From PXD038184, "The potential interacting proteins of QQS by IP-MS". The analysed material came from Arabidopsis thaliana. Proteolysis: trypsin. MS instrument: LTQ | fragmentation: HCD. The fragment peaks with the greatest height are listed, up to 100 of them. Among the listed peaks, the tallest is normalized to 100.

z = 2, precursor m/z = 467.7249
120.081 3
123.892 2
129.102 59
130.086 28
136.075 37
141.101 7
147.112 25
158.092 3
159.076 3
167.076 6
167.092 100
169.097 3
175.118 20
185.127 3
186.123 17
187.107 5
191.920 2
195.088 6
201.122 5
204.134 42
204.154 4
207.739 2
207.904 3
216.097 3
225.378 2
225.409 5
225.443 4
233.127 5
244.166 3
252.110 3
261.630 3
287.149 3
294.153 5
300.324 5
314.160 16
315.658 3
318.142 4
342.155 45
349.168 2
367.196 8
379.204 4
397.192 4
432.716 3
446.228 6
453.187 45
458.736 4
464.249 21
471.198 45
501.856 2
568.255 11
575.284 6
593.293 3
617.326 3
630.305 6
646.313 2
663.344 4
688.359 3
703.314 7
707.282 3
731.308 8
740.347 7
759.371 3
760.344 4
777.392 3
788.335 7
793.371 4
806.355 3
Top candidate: H(+57.02)FEPYGK 50% / (+57.02)-HFEPYGK 40%
Neutral mass: 933.435 Da
Assignments, assuming the first:
ion	m/z
y1 +K	147.112
y2 +G	204.134
y3 +Y	367.196
y4 +P	464.249
y5 +E	593.293
b2 +H(+57.02)F	342.155
b3 +E	471.198
b4 +P	568.255
b5 +Y	731.308
b6 +G	788.335
y1-H2O	129.102
y1-NH3	130.086
y2-H2O	186.123
y2-NH3	187.107
y5-H2O	575.284
b3-H2O	453.187
a1	167.092
a2	314.160
a5	703.314
a6	760.344
int. PYG	318.142
Imm-F	120.081
Imm-Y	136.075